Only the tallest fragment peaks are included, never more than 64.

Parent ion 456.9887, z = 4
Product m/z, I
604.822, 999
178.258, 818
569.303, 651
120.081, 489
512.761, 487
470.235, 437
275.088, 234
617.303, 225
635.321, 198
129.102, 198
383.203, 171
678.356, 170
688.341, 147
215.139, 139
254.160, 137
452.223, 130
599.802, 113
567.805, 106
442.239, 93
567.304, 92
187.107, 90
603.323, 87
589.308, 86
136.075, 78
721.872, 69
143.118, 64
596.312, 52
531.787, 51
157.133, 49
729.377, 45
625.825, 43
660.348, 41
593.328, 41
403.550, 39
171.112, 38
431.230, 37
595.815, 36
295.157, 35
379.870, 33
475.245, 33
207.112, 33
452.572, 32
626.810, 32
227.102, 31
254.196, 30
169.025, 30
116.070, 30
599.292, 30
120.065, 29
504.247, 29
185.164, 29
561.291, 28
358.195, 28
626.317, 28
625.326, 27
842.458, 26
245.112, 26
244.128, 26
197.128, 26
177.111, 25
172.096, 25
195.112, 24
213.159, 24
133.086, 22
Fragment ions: 431.23 [y7^2], 512.76 [y8^2], 569.30 [y9^2], 379.87 [y9^3], 604.82 [y10^2], 403.55 [y10^3], 678.36 [y11^2], 452.57 [y11^3], 721.87 [y12^2], 254.16 [b2], 383.20 [b3], 470.24 [b4], 617.30 [b5], 688.34 [b6], 504.25 [y8-NH3^2], 595.82 [y10-H2O^2], 596.31 [y10-NH3^2], 452.22 [b4-H2O], 599.29 [b5-H2O], 442.24 [a4], 589.31 [a5], 660.35 [a6], 227.10 [int(PE)], 120.08 [F immonium], 136.08 [Y immonium]
Proposed sequence: RPESFAIYKRTREDG
Certainty: high
Molecular formula: C79H125N25O25; Calculated mass: 1823.9278 Da; Precursor error: -1.2 ppm; Intensity explained: 61%; Taxon: Homo sapiens; Precursor neutral mass: 1823.926 Da; Residues the ladder does not order: R1-P2, K9-G15

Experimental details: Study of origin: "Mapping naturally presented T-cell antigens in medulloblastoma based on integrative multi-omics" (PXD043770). Sampled organism(s): Homo sapiens. Sample conditions: material: brain tumor tissue; clinical group: medulloblastoma; extract: HLA class II immunoprecipitation (Tü39 and L243). The samples were not digested with a protease. The instrument was Orbitrap Fusion Lumos, and the fragmentation method was HCD.